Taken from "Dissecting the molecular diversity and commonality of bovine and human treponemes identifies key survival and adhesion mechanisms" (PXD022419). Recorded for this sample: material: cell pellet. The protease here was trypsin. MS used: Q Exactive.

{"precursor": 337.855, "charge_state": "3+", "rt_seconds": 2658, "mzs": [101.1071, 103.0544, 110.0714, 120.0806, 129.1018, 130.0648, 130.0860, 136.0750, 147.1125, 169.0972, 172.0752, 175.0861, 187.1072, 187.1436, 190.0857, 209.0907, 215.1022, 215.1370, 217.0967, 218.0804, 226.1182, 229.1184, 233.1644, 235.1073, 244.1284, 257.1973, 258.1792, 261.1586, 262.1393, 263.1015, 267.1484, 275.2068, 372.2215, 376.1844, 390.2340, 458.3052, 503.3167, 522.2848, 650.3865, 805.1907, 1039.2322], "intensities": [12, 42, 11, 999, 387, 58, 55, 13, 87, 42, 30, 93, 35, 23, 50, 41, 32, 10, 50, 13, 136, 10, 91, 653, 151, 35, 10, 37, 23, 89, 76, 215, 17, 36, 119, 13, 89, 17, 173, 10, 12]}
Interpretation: VDFFIDKK 99%
Modified residues: none; Explained intensity: 81%; Bond coverage: 6 of 7; Precursor neutral mass: 1010.543 Da
Peak labels: 101.1071: immonium K, 120.0806: immonium F, 129.1018: y(1)-H2O, 130.0860: y(1)-NH3, 147.1125: y(1), 187.1072: a(2), 215.1022: b(2), 229.1184: int ID, 233.1644: int FI-CO, 235.1073: int DF-CO, 244.1284: int DK, 257.1973: y(2)-H2O, 258.1792: y(2)-NH3, 261.1586: int FI, 263.1015: int DF, 275.2068: y(2), 372.2215: y(3)-H2O, 376.1844: int FID, 390.2340: y(3), 503.3167: y(4), 650.3865: y(5)